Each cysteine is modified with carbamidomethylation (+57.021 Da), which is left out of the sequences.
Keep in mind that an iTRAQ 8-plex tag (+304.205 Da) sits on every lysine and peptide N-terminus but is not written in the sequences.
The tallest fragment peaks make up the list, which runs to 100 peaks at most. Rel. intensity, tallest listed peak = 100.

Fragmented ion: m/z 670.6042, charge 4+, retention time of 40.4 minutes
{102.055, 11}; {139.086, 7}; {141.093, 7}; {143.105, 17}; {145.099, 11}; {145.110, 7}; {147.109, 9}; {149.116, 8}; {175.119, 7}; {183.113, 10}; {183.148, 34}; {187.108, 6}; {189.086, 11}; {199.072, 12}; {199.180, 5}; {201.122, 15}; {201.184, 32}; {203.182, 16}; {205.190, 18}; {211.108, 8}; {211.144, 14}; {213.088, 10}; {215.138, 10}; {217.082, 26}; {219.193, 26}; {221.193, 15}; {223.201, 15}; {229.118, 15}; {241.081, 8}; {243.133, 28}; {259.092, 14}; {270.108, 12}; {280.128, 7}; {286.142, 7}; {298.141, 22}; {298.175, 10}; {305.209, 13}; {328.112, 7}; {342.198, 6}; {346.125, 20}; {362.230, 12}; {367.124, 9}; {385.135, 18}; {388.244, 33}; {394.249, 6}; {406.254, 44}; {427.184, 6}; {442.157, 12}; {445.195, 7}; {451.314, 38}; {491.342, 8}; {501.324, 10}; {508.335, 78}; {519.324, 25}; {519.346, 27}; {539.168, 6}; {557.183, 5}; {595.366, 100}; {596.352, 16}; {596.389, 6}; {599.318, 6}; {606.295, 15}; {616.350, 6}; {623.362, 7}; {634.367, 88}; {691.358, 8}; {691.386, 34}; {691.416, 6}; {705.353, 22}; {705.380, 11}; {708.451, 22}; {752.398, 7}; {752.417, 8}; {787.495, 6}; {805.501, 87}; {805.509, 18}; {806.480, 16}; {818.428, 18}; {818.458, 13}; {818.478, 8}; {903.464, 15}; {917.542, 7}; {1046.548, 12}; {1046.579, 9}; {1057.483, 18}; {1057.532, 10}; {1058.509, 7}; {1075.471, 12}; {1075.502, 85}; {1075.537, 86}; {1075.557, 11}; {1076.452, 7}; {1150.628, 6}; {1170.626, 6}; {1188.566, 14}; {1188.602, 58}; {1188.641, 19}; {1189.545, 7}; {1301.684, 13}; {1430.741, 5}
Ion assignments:
451.314: y1 +K
508.335: y2 +G
595.366: y3 +S
708.451: y4 +L
805.509: y5 +P
1150.628: y8 +SEE
406.254: b1 +T
519.346: b2 +L
634.367: b3 +D
691.386: b4 +G
903.464: b6 +PD
1075.537: b8 +GD
1188.602: b9 +L
1301.684: b10 +L
1430.741: b11 +E
691.416: y4-17
787.495: y5-18
394.249: y5-18^2+
1046.579: y7-17
501.324: b2-18
616.350: b3-18
1057.483: b8-18
491.342: a2
270.108: internal DGP
298.175: internal PLS
328.112: internal SEE-18
342.198: internal DLL
346.125: internal SEE
385.135: internal DGPD
102.055: immonium E
305.209: tag ion
Top candidate: TLDGPDGDLLEVSEEPLSGK
Reliability: 0.99
Other contenders: none close
Modified residues: only the fixed ones; Precursor error: -8.8 ppm; Intensity explained: 44%; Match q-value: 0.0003; Protein match: Raftlin, lipid raft linker 1 (RFTN1, A0ABI7YLI6); Protein's organism: Felis catus; Precursor neutral mass: 2678.388 Da; Order not fixed by the main ion series: P5-D6, G7-D8, S13-E15

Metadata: Material from Felis catus was analysed. Digested with trypsin. These spectra were measured on TripleTOF 5600.